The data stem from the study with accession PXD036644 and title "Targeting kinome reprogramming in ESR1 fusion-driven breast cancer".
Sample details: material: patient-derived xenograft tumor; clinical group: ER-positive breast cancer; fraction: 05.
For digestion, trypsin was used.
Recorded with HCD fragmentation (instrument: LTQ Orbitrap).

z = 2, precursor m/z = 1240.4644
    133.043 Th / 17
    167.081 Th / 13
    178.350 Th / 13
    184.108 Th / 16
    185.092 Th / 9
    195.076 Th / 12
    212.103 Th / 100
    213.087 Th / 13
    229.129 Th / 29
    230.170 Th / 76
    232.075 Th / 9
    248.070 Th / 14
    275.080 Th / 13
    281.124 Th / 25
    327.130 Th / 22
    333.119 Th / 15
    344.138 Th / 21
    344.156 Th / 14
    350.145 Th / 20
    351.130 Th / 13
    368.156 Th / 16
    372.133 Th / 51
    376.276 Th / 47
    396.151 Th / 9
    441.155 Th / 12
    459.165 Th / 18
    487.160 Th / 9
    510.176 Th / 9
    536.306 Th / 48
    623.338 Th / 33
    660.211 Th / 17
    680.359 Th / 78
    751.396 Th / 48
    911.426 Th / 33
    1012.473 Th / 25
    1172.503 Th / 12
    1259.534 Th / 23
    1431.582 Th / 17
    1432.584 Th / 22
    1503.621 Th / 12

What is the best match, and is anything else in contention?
{"(ac)-MDPNC(cam)SC(cam)AAGDSC(cam)TC(cam)AGSC(cam)K(tmt)": 0.99}

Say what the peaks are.
imm C(cam) 133.043
whole tag 230.170
int. DPN 327.130
int. PNC(cam) 372.133
y1 376.276
int. PNC(cam)S 459.165
int. DPNC(cam) 487.160
y2 536.306
y3 623.338
b5 660.211
y4 680.359
y5 751.396
y6 911.426
y7 1012.473
y8 1172.503
y9 1259.534
y11 1431.582
y11 isotope 1432.584

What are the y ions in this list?
y1, y2, y3, y4, y5, y6, y7, y8, y9 and y11.